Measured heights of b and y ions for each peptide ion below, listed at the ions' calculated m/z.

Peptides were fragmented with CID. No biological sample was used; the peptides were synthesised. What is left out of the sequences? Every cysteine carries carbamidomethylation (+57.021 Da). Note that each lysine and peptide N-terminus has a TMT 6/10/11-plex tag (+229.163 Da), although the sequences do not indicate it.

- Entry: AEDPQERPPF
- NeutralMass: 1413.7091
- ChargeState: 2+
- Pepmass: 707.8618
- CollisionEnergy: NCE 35
263.139 / 2% y(2), 301.207 / 2% b(1), 360.192 / 5% y(3), 430.250 / 5% b(2), 516.293 / 3% y(4), 528.270 / 7% b(7)²⁺, 545.277 / 79% b(3), 625.322 / 2% b(9)²⁺, 770.388 / 1% b(5), 870.447 / 100% y(7)
899.431 / 3% b(6), 985.474 / 2% y(8), 1055.532 / 3% b(7), 1114.516 / 1% y(9)
$$$$

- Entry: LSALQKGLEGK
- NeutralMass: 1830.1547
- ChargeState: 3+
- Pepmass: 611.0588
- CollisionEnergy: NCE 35
188.642 / 2% y(1)²⁺, 343.254 / 15% b(1), 376.276 / 6% y(1), 430.286 / 9% b(2), 433.297 / 45% y(2), 501.323 / 19% b(3), 545.355 / 25% y(6)²⁺, 550.366 / 56% b(6)²⁺, 562.340 / 26% y(3), 578.876 / 36% b(7)²⁺
614.407 / 6% b(4), 635.418 / 37% b(8)²⁺, 665.927 / 26% y(8)²⁺, 675.424 / 9% y(4), 699.940 / 70% b(9)²⁺, 701.445 / 31% y(9)²⁺, 728.450 / 5% b(10)²⁺, 732.445 / 34% y(5), 742.466 / 11% b(5), 744.961 / 100% y(10)²⁺
1089.703 / 1% y(6), 1156.745 / 1% b(7), 1269.829 / 1% b(8)
$$$$

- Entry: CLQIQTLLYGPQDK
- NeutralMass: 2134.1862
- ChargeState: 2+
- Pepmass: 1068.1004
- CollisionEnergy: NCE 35
376.276 / 30% y(1), 390.201 / 7% b(1), 491.303 / 7% y(2), 503.285 / 12% b(2), 619.361 / 2% y(3), 631.344 / 49% b(3), 716.414 / 37% y(4), 744.428 / 33% b(4), 773.435 / 100% y(5), 872.486 / 40% b(5)
936.499 / 69% y(6), 973.534 / 34% b(6), 1049.583 / 29% y(7), 1086.618 / 50% b(7), 1162.667 / 23% y(8), 1199.702 / 84% b(8), 1263.715 / 32% y(9), 1362.765 / 60% b(9), 1391.773 / 26% y(10), 1419.787 / 19% b(10)
1504.857 / 18% y(11), 1632.916 / 7% y(12), 1644.898 / 2% b(12), 1746.000 / 6% y(13), 1759.925 / 22% b(13)
$$$$

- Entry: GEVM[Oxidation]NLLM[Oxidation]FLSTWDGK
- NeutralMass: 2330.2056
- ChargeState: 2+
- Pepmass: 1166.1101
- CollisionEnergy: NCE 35
433.297 / 100% y(2), 548.324 / 12% y(3), 734.403 / 12% y(4), 835.451 / 12% y(5), 889.465 / 12% b(6), 922.483 / 50% y(6), 1002.549 / 25% b(7), 1023.018 / 12% y(15)²⁺, 1035.567 / 25% y(7), 1149.585 / 12% b(8)
1182.636 / 25% y(8), 1329.671 / 12% y(9), 1409.737 / 25% b(10), 1442.755 / 12% y(10), 1898.923 / 38% b(14)
$$$$

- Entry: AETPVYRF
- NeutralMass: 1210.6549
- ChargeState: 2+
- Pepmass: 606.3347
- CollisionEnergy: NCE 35
301.207 / 15% b(1), 322.187 / 3% y(2), 430.250 / 47% b(2), 485.251 / 4% y(3), 523.795 / 100% b(7)²⁺, 531.298 / 37% b(3), 584.319 / 51% y(4), 628.350 / 2% b(4), 681.372 / 26% y(5), 727.419 / 94% b(5)
782.420 / 48% y(6), 890.482 / 33% b(6), 911.462 / 19% y(7)
$$$$

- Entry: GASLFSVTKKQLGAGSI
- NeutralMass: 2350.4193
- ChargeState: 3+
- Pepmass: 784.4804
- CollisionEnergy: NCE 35
287.192 / 15% b(1), 358.229 / 25% b(2), 445.261 / 25% b(3), 517.298 / 10% y(6), 558.345 / 75% b(4), 645.357 / 15% y(7), 675.413 / 65% b(9)²⁺, 680.440 / 25% y(9)²⁺, 705.413 / 70% b(5), 792.445 / 60% b(6)
824.014 / 45% y(12)²⁺, 854.042 / 70% b(10)²⁺, 891.514 / 40% b(7), 897.548 / 100% y(13)²⁺, 918.072 / 100% b(11)²⁺, 954.090 / 30% y(14)²⁺, 974.614 / 50% b(12)²⁺, 992.561 / 30% b(8), 997.606 / 50% y(15)²⁺, 1002.615 / 95% y(8)
1033.125 / 100% y(16)²⁺, 1038.643 / 10% b(14)²⁺, 1067.154 / 10% b(15)²⁺, 1110.670 / 10% b(16)²⁺, 1349.819 / 10% b(9), 1359.872 / 15% y(9), 1460.920 / 25% y(10), 1647.021 / 5% y(12)
$$$$

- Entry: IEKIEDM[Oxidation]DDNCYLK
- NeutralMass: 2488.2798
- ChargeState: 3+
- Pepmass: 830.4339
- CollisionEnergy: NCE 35
376.276 / 21% y(1), 489.360 / 14% y(2), 536.344 / 21% b(5)²⁺, 593.858 / 100% b(6)²⁺, 652.423 / 21% y(3), 667.375 / 7% b(7)²⁺, 724.889 / 36% b(8)²⁺, 782.402 / 57% b(9)²⁺, 812.454 / 14% y(4), 919.439 / 7% b(11)²⁺
926.497 / 36% y(5), 1000.971 / 14% b(12)²⁺, 1009.502 / 7% y(12)²⁺, 1041.524 / 21% y(6), 1057.513 / 14% b(13)²⁺, 1156.551 / 7% y(7), 1303.586 / 21% y(8)
$$$$

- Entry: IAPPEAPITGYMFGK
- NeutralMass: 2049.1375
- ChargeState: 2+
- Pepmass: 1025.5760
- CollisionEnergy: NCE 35
343.254 / 16% b(1), 376.276 / 2% y(1), 414.291 / 38% b(2), 433.297 / 6% y(2), 511.344 / 2% b(3), 580.366 / 9% y(3), 621.841 / 2% y(9)²⁺, 657.360 / 1% y(10)²⁺, 711.406 / 9% y(4), 737.440 / 15% b(5)
770.408 / 4% y(12)²⁺, 808.477 / 15% b(6), 818.934 / 100% y(13)²⁺, 854.453 / 6% y(14)²⁺, 874.469 / 4% y(5), 931.491 / 13% y(6), 1032.539 / 10% y(7), 1119.661 / 2% b(9), 1145.623 / 3% y(8), 1176.683 / 2% b(10)
1242.675 / 51% y(9), 1313.713 / 21% y(10), 1339.746 / 2% b(11), 1442.755 / 5% y(11), 1470.786 / 3% b(12), 1539.808 / 13% y(12), 1617.855 / 2% b(13), 1636.861 / 61% y(13), 1674.876 / 1% b(14), 1707.898 / 16% y(14)
$$$$

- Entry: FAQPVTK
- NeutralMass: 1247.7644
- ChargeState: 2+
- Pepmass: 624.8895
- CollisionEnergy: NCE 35
376.276 / 12% y(1), 377.239 / 17% b(1), 448.276 / 25% b(2), 477.323 / 14% y(2), 576.334 / 74% b(3), 673.387 / 100% b(4), 772.456 / 6% b(5), 801.503 / 10% y(5), 872.540 / 21% y(6), 873.503 / 6% b(6)
$$$$

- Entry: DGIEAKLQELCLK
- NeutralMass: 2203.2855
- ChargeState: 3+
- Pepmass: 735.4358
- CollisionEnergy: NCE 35
245.184 / 1% y(2)²⁺, 345.197 / 34% b(1), 376.276 / 77% y(1), 402.219 / 13% b(2), 446.262 / 5% y(5)²⁺, 489.360 / 51% y(2), 510.291 / 1% y(6)²⁺, 515.303 / 23% b(3), 536.824 / 69% b(6)²⁺, 593.366 / 68% b(7)²⁺
644.345 / 52% b(4), 649.390 / 59% y(3), 657.395 / 100% b(8)²⁺, 715.382 / 19% b(5), 721.916 / 81% b(9)²⁺, 745.462 / 14% y(8)²⁺, 762.474 / 57% y(4), 778.458 / 57% b(10)²⁺, 780.981 / 42% y(9)²⁺, 845.502 / 40% y(10)²⁺
858.474 / 57% b(11)²⁺, 891.517 / 33% y(5), 902.044 / 13% y(11)²⁺, 915.016 / 36% b(12)²⁺, 930.555 / 86% y(12)²⁺, 1019.576 / 24% y(6), 1072.640 / 3% b(6), 1132.660 / 22% y(7), 1185.724 / 5% b(7), 1313.783 / 44% b(8)
1442.826 / 2% b(9), 1555.910 / 2% b(10), 1560.955 / 2% y(9)
$$$$

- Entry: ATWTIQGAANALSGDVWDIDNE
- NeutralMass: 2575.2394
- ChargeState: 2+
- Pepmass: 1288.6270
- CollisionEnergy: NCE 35
402.255 / 3% b(2), 490.214 / 2% y(4), 588.334 / 12% b(3), 605.241 / 7% y(5), 689.382 / 12% b(4), 791.321 / 17% y(6), 802.466 / 28% b(5), 890.389 / 7% y(7), 930.525 / 34% b(6), 987.546 / 11% b(7)
1005.416 / 3% y(8), 1058.583 / 45% b(8), 1062.438 / 15% y(9), 1129.620 / 53% b(9), 1149.469 / 64% y(10), 1243.663 / 29% b(10), 1262.554 / 26% y(11), 1314.700 / 36% b(11), 1333.591 / 15% y(12), 1427.784 / 100% b(12)
1447.634 / 25% y(13), 1514.816 / 30% b(13), 1518.671 / 20% y(14), 1571.838 / 6% b(14), 1589.708 / 3% y(15), 1646.729 / 17% y(16), 1686.865 / 10% b(15), 1774.788 / 11% y(17), 1785.933 / 24% b(16), 1887.872 / 4% y(18)
1972.013 / 15% b(17), 1988.920 / 4% y(19)
$$$$